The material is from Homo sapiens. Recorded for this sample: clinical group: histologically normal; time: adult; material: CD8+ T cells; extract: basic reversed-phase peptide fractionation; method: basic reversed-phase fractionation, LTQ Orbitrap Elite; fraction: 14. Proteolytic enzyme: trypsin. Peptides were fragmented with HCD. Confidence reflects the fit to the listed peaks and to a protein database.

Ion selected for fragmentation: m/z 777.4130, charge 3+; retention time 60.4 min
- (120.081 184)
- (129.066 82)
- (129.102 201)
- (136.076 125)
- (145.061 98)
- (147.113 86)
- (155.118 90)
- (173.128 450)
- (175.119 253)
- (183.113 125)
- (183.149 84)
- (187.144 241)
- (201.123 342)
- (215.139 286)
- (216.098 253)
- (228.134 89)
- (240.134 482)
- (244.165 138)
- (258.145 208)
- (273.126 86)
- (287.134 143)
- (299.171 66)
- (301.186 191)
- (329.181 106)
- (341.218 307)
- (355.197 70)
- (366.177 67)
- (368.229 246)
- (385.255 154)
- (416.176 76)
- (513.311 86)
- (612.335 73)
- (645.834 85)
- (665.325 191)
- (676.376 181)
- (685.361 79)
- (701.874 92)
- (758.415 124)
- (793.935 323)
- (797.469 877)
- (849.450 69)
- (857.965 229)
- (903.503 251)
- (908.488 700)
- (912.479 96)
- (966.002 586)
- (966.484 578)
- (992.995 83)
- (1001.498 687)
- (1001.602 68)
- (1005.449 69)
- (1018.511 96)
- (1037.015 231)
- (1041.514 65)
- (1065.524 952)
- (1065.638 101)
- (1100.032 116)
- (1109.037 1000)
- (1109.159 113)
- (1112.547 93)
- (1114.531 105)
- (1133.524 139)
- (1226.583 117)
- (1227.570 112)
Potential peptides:
1. LSGAADTQALLRN[Deamidated]DQVYQPLR, 0.98
Calculated mass: 2329.2026 Da
Cleavages seen: 14 of 20
Source protein: T-cell surface glycoprotein CD3 delta chain (CD3D, P04234)
Location: 133-153
Precursor neutral mass: 2329.217 Da
Order not shown by the fragments: L1-S2, L11-D14, Q15-V16, P19-L20
Fragment ions:
- (120.081 184) = ?
- (129.066 82) = internal-GA
- (129.102 201) = ?
- (136.076 125) = Imm-Y
- (145.061 98) = internal-SG
- (147.113 86) = ?
- (155.118 90) = ?
- (173.128 450) = a2
- (175.119 253) = y1
- (183.113 125) = b2-H2O
- (183.149 84) = ?
- (187.144 241) = ?
- (201.123 342) = b2
- (215.139 286) = ?
- (216.098 253) = internal-SGA
- (228.134 89) = internal-QV
- (240.134 482) = b3-H2O
- (244.165 138) = ?
- (258.145 208) = b3
- (273.126 86) = ?
- (287.134 143) = internal-SGAA
- (299.171 66) = ?
- (301.186 191) = a4
- (329.181 106) = b4
- (341.218 307) = ?
- (355.197 70) = ?
- (366.177 67) = ?
- (368.229 246) = y3-NH3
- (385.255 154) = y3
- (416.176 76) = internal-ADTQ
- (513.311 86) = y4
- (612.335 73) = ?
- (645.834 85) = ?
- (665.325 191) = ?
- (676.376 181) = y5
- (685.361 79) = ?
- (701.874 92) = y11 2+
- (758.415 124) = y12 2+
- (793.935 323) = y13 2+
- (797.469 877) = ?
- (849.450 69) = y14-NH3 2+
- (857.965 229) = y14 2+
- (903.503 251) = y7
- (908.488 700) = y15 2+
- (912.479 96) = ?
- (966.002 586) = y16 2+
- (966.484 578) = ?
- (992.995 83) = ?
- (1001.498 687) = y8-NH3
- (1001.602 68) = ?
- (1005.449 69) = ?
- (1018.511 96) = ?
- (1037.015 231) = ?
- (1041.514 65) = ?
- (1065.524 952) = ?
- (1065.638 101) = ?
- (1100.032 116) = ?
- (1109.037 1000) = ?
- (1109.159 113) = ?
- (1112.547 93) = ?
- (1114.531 105) = ?
- (1133.524 139) = ?
- (1226.583 117) = ?
- (1227.570 112) = ?